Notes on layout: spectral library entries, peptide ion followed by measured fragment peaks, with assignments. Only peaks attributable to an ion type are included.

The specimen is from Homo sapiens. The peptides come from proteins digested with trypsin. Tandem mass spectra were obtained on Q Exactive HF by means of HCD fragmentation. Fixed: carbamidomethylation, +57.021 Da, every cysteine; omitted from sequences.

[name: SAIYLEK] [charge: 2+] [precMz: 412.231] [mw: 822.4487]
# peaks
102.055: 10 [imm. E]
129.102: 22 [y1-H2O]
130.086: 15 [y1-NH3]
131.082: 68 [a2]
136.076: 100 [imm. Y]
147.113: 35 [y1]
159.077: 20 [b2]
249.160: 21 [int IY-CO]
258.145: 19 [y2-H2O]
276.155: 21 [y2]
277.155: 25 [int IY]
389.240: 22 [y3]
406.197: 5 [int YLE]
552.303: 35 [y4]
665.387: 18 [y5]
END
Confidence: 99%